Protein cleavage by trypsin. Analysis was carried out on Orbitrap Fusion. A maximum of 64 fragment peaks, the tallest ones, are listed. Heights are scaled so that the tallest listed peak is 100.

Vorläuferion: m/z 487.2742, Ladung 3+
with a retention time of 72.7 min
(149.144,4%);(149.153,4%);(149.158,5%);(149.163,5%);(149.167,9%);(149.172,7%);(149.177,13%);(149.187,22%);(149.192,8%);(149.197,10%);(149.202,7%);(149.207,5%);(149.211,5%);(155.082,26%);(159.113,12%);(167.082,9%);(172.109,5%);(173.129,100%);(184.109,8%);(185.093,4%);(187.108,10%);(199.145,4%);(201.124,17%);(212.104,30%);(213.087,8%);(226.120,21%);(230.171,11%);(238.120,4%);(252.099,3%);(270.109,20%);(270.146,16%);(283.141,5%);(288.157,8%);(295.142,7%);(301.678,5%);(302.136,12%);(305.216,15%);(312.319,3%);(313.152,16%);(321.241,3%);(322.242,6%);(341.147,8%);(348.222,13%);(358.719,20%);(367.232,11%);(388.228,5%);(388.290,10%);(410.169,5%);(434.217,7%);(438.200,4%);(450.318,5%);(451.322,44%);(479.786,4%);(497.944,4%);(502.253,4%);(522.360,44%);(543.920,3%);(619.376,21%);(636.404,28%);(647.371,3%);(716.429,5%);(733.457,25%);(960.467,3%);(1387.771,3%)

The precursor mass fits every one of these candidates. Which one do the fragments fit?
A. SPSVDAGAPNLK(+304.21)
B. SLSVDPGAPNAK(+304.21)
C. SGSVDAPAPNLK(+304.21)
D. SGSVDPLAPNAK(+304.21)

SLSVDPGAPNAK(+304.21), option B. Matched b and y fragment ions: 2 for A, 9 for B, 1 for C and 5 for D.

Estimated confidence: confident
Annotation: {"internal PG": 155.08, "internal SV-28": 159.11, "a2": 173.13, "internal PN-28": 184.11, "internal DP-28": 185.09, "internal SV": 187.11, "b2": 201.12, "internal PN": 212.10, "internal DP": 213.09, "internal PGA": 226.12, "internal DPG": 270.11, "b3-18": 270.15, "internal APN": 283.14, "b3": 288.16, "internal SVD": 302.14, "whole tag": 305.22, "internal DPGA": 341.15, "y4-17^2": 358.72, "y4^2": 367.23, "y1": 451.32, "y7^2": 479.79, "b5": 502.25, "y2": 522.36, "y3-17": 619.38, "y3": 636.40, "y4-17": 716.43, "y4": 733.46}